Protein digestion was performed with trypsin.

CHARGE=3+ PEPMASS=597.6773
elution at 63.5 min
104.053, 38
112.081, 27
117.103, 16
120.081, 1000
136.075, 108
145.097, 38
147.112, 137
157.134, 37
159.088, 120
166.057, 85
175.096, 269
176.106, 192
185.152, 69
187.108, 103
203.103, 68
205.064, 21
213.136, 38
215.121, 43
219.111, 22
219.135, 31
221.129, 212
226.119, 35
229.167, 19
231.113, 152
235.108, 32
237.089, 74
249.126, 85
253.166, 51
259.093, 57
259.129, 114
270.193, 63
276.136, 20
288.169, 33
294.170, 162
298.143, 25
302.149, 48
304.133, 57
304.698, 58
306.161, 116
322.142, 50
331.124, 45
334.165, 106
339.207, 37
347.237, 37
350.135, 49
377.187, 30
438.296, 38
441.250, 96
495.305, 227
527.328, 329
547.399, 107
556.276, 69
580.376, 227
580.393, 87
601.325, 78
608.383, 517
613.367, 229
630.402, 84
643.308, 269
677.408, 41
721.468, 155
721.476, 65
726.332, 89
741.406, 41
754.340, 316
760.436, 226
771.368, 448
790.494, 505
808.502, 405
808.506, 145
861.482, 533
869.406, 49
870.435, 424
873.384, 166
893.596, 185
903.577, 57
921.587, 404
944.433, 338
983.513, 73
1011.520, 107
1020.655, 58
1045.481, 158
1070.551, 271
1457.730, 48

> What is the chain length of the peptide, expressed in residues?
The peptide has 15 residues.

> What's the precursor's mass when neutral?
In daltons, 1790.010, from (m/z − 1.00728) × 3.

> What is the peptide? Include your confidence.
IRPQLLSLVQSDFFK - very strong

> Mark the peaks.
immonium F at 120.081 | y1 at 147.112 | y3++ at 221.129 | internal PQ at 226.119 | b2-NH3 at 253.166 | b2 at 270.193 | b5++ at 304.698 | internal QSD at 331.124 | internal SDF at 350.135 | y3 at 441.250 | b4 at 495.305 | y4 at 556.276 | a5 at 580.393 | b5 at 608.383 | y5 at 643.308 | b6 at 721.468 | y6-NH3 at 754.340 | y6 at 771.368 | b7-H2O at 790.494 | b7 at 808.502 | y7 at 870.435 | a8 at 893.596 | b8-H2O at 903.577 | b8 at 921.587 | y8 at 983.513 | b9 at 1020.655 | y9 at 1070.551

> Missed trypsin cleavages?
None.

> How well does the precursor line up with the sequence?
The calculated m/z comes out at 597.6770, for an error of +0.6 ppm.

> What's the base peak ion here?
The signal at m/z 120.081 is annotated immonium F: the immonium ion of phenylalanine.